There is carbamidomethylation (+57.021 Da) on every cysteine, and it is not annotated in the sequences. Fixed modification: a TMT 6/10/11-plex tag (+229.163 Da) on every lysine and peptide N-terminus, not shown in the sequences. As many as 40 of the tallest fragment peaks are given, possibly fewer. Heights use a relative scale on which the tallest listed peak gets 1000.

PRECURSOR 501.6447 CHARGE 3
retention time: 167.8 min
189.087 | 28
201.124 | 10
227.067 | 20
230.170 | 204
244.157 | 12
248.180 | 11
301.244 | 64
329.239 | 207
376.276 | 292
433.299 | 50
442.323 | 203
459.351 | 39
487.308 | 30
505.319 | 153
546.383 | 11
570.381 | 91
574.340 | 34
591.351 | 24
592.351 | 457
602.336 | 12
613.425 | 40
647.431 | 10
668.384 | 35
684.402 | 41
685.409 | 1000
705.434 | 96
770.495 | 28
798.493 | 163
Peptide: VLQDLLSEK
Probability: 99%
Modifications: only the fixed ones
Monoisotopic mass: 1501.9121 Da
Matched intensity: 91%
Bond coverage: 8 of 8
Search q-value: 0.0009
Protein match: TBC1 domain family member 2A (TBC1D2, Q9BYX2)
Protein positions: 762-770
Species: Homo sapiens
Observed mass: 1501.912 Da
Explained peaks: 201.124 [int LS], 230.170 [whole tag], 244.157 [y2-H2O^2], 301.244 [a1], 329.239 [b1], 376.276 [y1], 442.323 [b2], 487.308 [y2-H2O], 505.319 [y2], 570.381 [b3], 574.340 [y3-H2O], 592.351 [y3], 668.384 [b4-NH3], 685.409 [b4], 705.434 [y4], 770.495 [a5], 798.493 [b5]

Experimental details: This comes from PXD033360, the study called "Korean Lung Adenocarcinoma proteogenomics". Source organism: Homo sapiens. Conditions of this sample: material: lung tissue; clinical group: never-smoker lung adenocarcinoma without EGFR or ALK alteration; extract: tryptic peptides, high-pH reversed-phase fraction, global proteome; fraction: 11. The peptides result from digestion with trypsin. Precursors were fragmented using HCD; instrument: Q Exactive.